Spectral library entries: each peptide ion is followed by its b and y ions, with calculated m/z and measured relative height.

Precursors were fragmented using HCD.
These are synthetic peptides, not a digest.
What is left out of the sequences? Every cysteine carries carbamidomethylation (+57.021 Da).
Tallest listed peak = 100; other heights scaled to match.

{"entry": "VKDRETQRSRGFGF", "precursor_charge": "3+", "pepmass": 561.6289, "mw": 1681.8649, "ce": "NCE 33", "mz_array": [166.09, 223.11, 228.17, 343.20, 477.75, 507.28, 528.27, 592.79, 628.34, 628.84, 670.33, 670.84, 728.36, 729.39], "intensity_array": [51, 42, 10, 9, 6, 55, 100, 13, 31, 5, 19, 14, 14, 5], "annotation": ["y1", "y2", "b2", "b3", "y8++", "b8++", "y9++", "y10++", "b5", "b10++", "y6", "y11++", "y12++", "b6"]}

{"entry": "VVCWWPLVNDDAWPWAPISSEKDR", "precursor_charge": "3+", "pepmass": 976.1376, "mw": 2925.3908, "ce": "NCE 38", "mz_array": [175.12, 199.14, 290.15, 359.17, 361.18, 418.24, 466.25, 501.76, 545.25, 547.28, 634.32, 643.33, 721.35, 731.33, 834.43, 931.48, 1002.52, 1188.60, 1285.65, 1455.67, 1471.73, 1542.77, 1657.80, 1772.82, 1886.87], "intensity_array": [20, 18, 5, 52, 2, 11, 5, 3, 5, 4, 6, 6, 15, 3, 4, 81, 28, 14, 100, 2, 12, 7, 3, 2, 4], "annotation": ["y1", "b2", "y2", "b3", "y6++", "y3", "y8++", "y9++", "b4", "y4", "y5", "y11++", "y6", "b5", "y7", "y8", "y9", "y10", "y11", "b12", "y12", "y13", "y14", "y15", "y16"]}

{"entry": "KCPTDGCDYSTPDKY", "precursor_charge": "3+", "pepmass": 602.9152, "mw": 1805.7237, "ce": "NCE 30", "mz_array": [182.08, 261.63, 289.13, 301.63, 310.18, 312.16, 330.14, 386.19, 410.16, 425.20, 467.67, 487.23, 522.26, 574.73, 592.72, 602.26, 623.30, 659.28, 710.34, 759.81, 819.31, 873.40, 934.34, 988.43, 1097.40, 1184.43, 1285.48], "intensity_array": [31, 25, 36, 3, 25, 7, 7, 2, 3, 11, 13, 9, 100, 2, 5, 32, 35, 13, 62, 4, 12, 23, 77, 20, 9, 3, 5], "annotation": ["y1", "y4++", "b2", "b5++", "y2", "y5++", "b6++", "b3", "b7++", "y3", "b8++", "b4", "y4", "y9++", "b10++", "b5", "y5", "b6", "y6", "y13++", "b7", "y7", "b8", "y8", "b9", "b10", "b11"]}

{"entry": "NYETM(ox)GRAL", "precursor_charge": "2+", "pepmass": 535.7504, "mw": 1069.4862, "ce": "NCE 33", "mz_array": [132.10, 203.14, 278.11, 282.15, 332.68, 359.24, 407.16, 416.26, 478.73, 508.20, 563.30, 664.34, 793.39, 956.45], "intensity_array": [5, 5, 36, 3, 6, 4, 23, 43, 3, 1, 28, 100, 99, 6], "annotation": ["y1", "y2", "b2", "y5++", "y6++", "y3", "b3", "y4", "y8++", "b4", "y5", "y6", "y7", "y8"]}

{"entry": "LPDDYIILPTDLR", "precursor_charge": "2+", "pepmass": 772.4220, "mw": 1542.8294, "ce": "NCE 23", "mz_array": [175.12, 211.14, 288.20, 326.17, 403.23, 441.20, 504.28, 601.33, 604.26, 714.41, 715.88, 717.35, 827.50, 830.43, 940.58, 943.51, 1103.65, 1218.67, 1256.64, 1333.70, 1369.72, 1430.75], "intensity_array": [4, 5, 58, 6, 2, 18, 1, 100, 43, 75, 57, 66, 90, 58, 43, 46, 15, 6, 25, 12, 1, 3], "annotation": ["y1", "b2", "y2", "b3", "y3", "b4", "y4", "y5", "b5", "y6", "y12++", "b6", "y7", "b7", "y8", "b8", "y9", "y10", "b11", "y11", "b12", "y12"]}

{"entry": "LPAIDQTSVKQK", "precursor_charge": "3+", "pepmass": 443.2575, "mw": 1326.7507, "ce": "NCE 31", "mz_array": [147.11, 211.14, 251.67, 275.17, 282.18, 295.19, 345.71, 395.27, 403.27, 409.74, 467.25, 502.33, 510.29, 523.80, 559.31, 589.37, 607.84, 638.35, 690.41, 818.47, 933.50, 1046.58, 1117.62], "intensity_array": [59, 35, 6, 53, 63, 18, 10, 7, 66, 20, 45, 53, 14, 80, 100, 91, 87, 10, 75, 29, 77, 21, 6], "annotation": ["y1", "b2", "y4++", "y2", "b3", "y5++", "y6++", "b4", "y3", "y7++", "y8++", "y4", "b5", "y9++", "y10++", "y5", "y11++", "b6", "y6", "y7", "y8", "y9", "y10"]}

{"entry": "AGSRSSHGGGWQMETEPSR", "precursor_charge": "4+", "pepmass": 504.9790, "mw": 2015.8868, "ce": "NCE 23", "mz_array": [129.07, 175.12, 180.11, 295.15, 342.16, 359.20, 390.18, 425.19, 433.86, 459.23, 476.87, 488.25, 510.56, 520.23, 520.74, 584.77, 589.29, 630.28, 649.29, 650.29, 714.81, 718.34, 765.33, 849.38], "intensity_array": [2, 2, 4, 7, 2, 46, 13, 4, 2, 2, 4, 19, 9, 11, 20, 100, 57, 3, 3, 41, 15, 23, 4, 8], "annotation": ["b2", "y1", "y3++", "y5++", "b7++", "y3", "b12+++", "y7++", "b13+++", "b5", "b14+++", "y4", "b15+++", "y14+++", "b11++", "b12++", "y5", "y17+++", "y18+++", "b13++", "b14++", "y6", "b15++", "y7"]}

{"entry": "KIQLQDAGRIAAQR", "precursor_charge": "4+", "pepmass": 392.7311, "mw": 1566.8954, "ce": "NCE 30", "mz_array": [175.12, 242.19, 303.18, 370.24, 374.21, 386.23, 421.75, 445.25, 479.26, 483.33, 543.29, 558.34, 726.41], "intensity_array": [18, 3, 2, 24, 6, 24, 47, 6, 100, 12, 13, 4, 2], "annotation": ["y1", "b2", "y2", "b3", "y3", "y7++", "y8++", "y4", "y9++", "b4", "y10++", "y5", "b6"]}

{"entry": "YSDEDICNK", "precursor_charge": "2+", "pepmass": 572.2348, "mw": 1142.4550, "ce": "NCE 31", "mz_array": [147.11, 251.10, 261.16, 366.13, 421.19, 534.27, 610.20, 649.30, 778.34, 893.37, 980.40], "intensity_array": [31, 38, 20, 7, 40, 26, 7, 35, 32, 100, 83], "annotation": ["y1", "b2", "y2", "b3", "y3", "y4", "b5", "y5", "y6", "y7", "y8"]}

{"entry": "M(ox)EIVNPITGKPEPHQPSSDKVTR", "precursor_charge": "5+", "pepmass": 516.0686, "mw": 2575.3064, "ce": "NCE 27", "mz_array": [175.12, 252.17, 276.17, 277.09, 375.24, 390.17, 417.89, 445.24, 489.24, 493.25, 509.27, 535.95, 550.29, 554.96, 577.80, 588.64, 603.28, 626.33, 626.33, 658.68, 696.70, 700.33, 729.72, 739.37, 889.47], "intensity_array": [2, 2, 3, 11, 5, 16, 25, 16, 8, 15, 13, 4, 4, 10, 5, 100, 36, 35, 35, 20, 7, 11, 5, 36, 17], "annotation": ["y1", "y4++", "y2", "b2", "y3", "b3", "y11+++", "y8++", "b4", "y13+++", "y9++", "y14+++", "b10++", "y15+++", "y10++", "y16+++", "b5", "y11++", "y17+++", "y18+++", "y19+++", "b6", "y20+++", "y13++", "y8"]}

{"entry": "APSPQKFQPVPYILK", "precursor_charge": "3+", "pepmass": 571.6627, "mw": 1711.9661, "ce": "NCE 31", "mz_array": [147.11, 169.10, 187.14, 256.13, 260.20, 317.20, 353.18, 373.28, 378.71, 415.26, 442.73, 481.24, 491.26, 536.34, 540.80, 589.32, 609.34, 616.87, 633.40, 670.85, 680.90, 727.40, 729.43, 732.47, 756.40, 772.95, 783.94, 821.47, 829.52, 884.46, 957.58, 1080.58, 1104.65, 1232.74, 1360.80], "intensity_array": [14, 35, 3, 18, 17, 9, 1, 9, 1, 6, 5, 12, 9, 4, 6, 2, 3, 10, 100, 2, 4, 2, 66, 5, 3, 44, 1, 6, 59, 8, 3, 2, 11, 5, 1], "annotation": ["y1", "b2", "y3++", "b3", "y2", "y5++", "b4", "y3", "b7++", "y7++", "b8++", "b5", "b9++", "y4", "b10++", "b11++", "b6", "y10++", "y5", "b12++", "y11++", "b13++", "y12++", "y6", "b7", "y13++", "b14++", "y14++", "y7", "b8", "y8", "b10", "y9", "y10", "y11"]}